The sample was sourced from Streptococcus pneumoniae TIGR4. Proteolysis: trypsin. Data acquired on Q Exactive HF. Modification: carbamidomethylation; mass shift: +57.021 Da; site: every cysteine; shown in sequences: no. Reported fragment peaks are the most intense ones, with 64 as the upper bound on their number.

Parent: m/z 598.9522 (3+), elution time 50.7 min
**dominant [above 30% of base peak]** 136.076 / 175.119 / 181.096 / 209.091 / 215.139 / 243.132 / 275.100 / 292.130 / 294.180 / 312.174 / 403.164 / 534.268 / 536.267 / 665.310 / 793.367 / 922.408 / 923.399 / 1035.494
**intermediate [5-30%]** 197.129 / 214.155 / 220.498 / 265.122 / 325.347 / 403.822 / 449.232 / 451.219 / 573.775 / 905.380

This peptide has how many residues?
Residues: 14.

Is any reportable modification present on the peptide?
Modifications to report: none.

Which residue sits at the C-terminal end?
Arginine, written R.

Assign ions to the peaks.
175.119 [y1], 312.174 [y2], 449.232 [y3], 536.267 [y4], 665.310 [y5], 793.367 [y6], 922.408 [y7], 1035.494 [y8], 905.380 [y7-NH3], 209.091 [b2-H2O], 451.219 [b4-H2O], 215.139 [LE-CO internal], 243.132 [LE internal], 292.130 [YQ internal], 136.076 [imm Y]

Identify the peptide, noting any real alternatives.
EPLEYQIEQESHHR [very strong, 99%]

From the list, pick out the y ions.
y1, y2, y3, y4, y5, y6, y7 and y8.